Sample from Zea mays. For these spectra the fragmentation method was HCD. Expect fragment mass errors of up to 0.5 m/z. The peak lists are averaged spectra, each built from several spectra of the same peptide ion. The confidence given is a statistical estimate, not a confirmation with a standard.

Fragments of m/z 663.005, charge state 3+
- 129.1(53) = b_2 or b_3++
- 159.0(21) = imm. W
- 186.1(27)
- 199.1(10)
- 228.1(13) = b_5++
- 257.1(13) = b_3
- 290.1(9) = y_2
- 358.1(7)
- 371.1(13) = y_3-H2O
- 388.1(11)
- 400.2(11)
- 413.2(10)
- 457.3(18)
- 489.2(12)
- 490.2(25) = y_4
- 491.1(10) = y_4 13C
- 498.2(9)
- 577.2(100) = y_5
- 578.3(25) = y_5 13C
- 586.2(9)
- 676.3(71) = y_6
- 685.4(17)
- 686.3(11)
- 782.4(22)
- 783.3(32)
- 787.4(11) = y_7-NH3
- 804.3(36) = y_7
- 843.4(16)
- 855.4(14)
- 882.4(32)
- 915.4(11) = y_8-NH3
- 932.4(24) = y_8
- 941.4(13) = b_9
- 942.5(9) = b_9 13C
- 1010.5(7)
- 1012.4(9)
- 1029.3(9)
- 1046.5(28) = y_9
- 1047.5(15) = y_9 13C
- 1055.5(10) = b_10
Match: AGKPTSWNVNQQVSTVDR [0.99]
Formula: C84H135N27O29 | Monoisotopic mass: 1985.9919 Da | Share of listed intensity explained: 64% | Cleavages seen: 9 of 17 | Order not fixed by the main ion series: A1-K3, P4-T5, S6-V9, T15-V16, D17-R18